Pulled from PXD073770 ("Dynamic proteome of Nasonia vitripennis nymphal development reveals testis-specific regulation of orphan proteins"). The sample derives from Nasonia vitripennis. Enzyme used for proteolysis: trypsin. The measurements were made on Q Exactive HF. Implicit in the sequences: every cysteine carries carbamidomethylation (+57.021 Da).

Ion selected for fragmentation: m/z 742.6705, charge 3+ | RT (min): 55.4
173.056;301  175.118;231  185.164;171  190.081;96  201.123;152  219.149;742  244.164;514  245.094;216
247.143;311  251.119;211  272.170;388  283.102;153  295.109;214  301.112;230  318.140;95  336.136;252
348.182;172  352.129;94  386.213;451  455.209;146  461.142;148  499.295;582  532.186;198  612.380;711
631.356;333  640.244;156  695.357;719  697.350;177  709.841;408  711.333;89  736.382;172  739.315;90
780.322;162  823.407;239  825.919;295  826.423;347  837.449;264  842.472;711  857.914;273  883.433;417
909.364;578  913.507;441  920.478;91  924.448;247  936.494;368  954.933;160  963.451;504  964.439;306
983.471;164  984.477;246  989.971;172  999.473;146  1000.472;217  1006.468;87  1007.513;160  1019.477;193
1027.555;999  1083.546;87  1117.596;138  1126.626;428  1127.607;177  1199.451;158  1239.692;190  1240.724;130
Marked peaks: b2 = 173.056, y1 = 175.118, y2 = 272.170, b3-H2O = 283.102, b3 = 301.112, y3 = 386.213, b4 = 461.142, y4 = 499.295, y5 = 612.380, y15++ = 825.919, y15++ isotope = 826.423, y7 = 842.472, y16++ = 883.433, y8 = 913.507, y17-NH3++ = 954.933, y17++ = 963.451, y9 = 1027.555, y10 = 1126.626, b11 = 1199.451, y11 = 1239.692
Suggested sequence: GDQCDGCGHLVNATELINPR (prob. 0.99)
Elemental formula: C89H144N30O33S2; Precursor mass error: -2.5 ppm; Intensity explained: 44%; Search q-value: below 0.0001; Taxon: Nasonia vitripennis; Order not fixed by the main ion series: G1-D2, G6-H9, T14-E15